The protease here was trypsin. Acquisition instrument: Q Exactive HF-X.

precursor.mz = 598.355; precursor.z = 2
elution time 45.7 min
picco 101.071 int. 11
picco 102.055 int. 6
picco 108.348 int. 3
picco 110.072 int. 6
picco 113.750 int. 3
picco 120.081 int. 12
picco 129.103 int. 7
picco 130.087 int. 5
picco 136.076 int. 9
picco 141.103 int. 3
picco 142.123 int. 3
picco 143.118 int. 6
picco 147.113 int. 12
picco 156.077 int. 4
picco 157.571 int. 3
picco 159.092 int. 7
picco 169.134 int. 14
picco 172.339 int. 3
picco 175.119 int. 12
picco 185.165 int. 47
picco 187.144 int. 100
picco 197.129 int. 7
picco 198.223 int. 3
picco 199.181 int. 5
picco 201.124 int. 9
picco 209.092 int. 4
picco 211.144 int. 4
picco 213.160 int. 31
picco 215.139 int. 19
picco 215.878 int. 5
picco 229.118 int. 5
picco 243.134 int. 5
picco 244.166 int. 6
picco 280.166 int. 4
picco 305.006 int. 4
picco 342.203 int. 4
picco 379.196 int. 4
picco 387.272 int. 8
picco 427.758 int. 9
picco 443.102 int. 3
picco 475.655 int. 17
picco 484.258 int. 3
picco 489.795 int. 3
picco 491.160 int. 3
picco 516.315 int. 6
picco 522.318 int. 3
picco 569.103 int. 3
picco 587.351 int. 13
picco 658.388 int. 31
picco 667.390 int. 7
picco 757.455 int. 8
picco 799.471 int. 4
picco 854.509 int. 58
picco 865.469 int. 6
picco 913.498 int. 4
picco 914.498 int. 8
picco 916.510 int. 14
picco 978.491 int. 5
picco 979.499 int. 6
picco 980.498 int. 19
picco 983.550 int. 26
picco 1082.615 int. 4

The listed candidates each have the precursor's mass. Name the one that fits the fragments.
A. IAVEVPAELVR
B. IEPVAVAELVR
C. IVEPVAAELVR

(C)

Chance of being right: 99%
Assignments: 854.509 (y8), 185.165 (a2), 658.388 (y6), 213.160 (b2), 983.550 (y9), 587.351 (y5), 175.119 (y1), 427.758 (y8++), 387.272 (y3), 757.455 (y7), 516.315 (y4), 102.055 (imm(E)), 1082.615 (y10), 342.203 (b3)